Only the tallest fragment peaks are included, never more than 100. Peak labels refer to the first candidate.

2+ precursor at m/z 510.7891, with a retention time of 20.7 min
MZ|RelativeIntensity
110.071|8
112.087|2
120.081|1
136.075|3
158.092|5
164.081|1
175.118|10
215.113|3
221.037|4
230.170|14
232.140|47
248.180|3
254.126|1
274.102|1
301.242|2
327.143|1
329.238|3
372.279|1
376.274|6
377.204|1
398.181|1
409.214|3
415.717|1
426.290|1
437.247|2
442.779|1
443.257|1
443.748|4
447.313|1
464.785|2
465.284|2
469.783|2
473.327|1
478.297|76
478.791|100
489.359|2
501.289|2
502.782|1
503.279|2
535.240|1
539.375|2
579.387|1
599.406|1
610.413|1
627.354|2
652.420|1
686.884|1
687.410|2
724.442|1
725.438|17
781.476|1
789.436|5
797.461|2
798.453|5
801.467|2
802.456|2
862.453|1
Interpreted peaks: 112.087 Imm-R-NH3, 158.092 y1-NH3, 175.118 y1, 215.113 y2-NH3, 230.170 intact tag, 232.140 y2, 377.204 b1, 426.290 b2-CH4SO, 478.791 precursor-CH4SO^2+, 539.375 b3-CH4SO, 610.413 b4-CH4SO, 627.354 y6-NH3, 725.438 b5-CH4SO, 789.436 b5
Plausible peptides:
1) (+229.16)-M(+15.99)LLADGR, very likely, 95%
Modifications: a TMT 6/10/11-plex tag on the N-terminus and oxidation on M1
Theoretical neutral mass: 1019.5637 Da
Mass error: -0.0 ppm
Bonds covered: 3 of 6
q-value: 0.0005
Order taken from the database: L2-D5

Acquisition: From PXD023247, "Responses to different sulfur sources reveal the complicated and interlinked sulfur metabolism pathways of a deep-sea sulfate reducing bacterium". The sample was prepared from Oceanidesulfovibrio marinus. Recorded for this sample: run type: fraction series; strain: CS1; material: cells. Digestion of the proteins employed trypsin. Precursors were fragmented using HCD; instrument: Q Exactive Plus.